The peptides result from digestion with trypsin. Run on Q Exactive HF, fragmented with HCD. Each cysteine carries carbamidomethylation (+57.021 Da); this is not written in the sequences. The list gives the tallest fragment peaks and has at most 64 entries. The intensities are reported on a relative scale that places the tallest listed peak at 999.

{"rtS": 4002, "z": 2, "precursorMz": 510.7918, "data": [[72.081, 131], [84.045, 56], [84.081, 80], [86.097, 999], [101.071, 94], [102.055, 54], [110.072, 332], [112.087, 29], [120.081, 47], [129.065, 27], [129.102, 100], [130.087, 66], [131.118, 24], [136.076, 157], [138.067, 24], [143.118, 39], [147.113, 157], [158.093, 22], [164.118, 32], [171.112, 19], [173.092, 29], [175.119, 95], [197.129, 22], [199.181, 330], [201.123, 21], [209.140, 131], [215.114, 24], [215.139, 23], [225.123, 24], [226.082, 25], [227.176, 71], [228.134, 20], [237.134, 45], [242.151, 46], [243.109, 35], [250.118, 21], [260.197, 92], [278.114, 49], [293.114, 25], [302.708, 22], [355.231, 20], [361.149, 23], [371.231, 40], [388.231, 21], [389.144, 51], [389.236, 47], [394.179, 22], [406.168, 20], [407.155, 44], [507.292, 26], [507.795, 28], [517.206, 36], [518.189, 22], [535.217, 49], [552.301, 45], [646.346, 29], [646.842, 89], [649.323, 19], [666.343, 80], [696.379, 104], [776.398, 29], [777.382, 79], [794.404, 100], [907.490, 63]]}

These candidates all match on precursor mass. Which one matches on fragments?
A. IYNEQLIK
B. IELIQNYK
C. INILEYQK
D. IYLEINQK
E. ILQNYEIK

Answer: E (ILQNYEIK).

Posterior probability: 0.99
Identified fragments: 84.045 [Imm-E-H2O], 84.081 [Imm-K-NH3], 86.097 [Imm-L/I], 101.071 [Imm-Q], 102.055 [Imm-E], 129.102 [y1-H2O], 130.087 [y1-NH3], 136.076 [Imm-Y], 147.113 [y1], 199.181 [a2], 215.114 [internal QN-CO], 227.176 [b2], 242.151 [internal LQ], 243.109 [internal QN], 250.118 [internal NY-CO], 260.197 [y2], 278.114 [internal NY], 293.114 [internal YE], 355.231 [b3], 371.231 [y3-H2O], 389.144 [internal NYE-H2O], 389.236 [y3], 407.155 [internal NYE], 535.217 [internal QNYE], 552.301 [y4], 649.323 [y5-NH3], 666.343 [y5], 776.398 [y6-H2O], 777.382 [y6-NH3], 794.404 [y6], 907.490 [y7]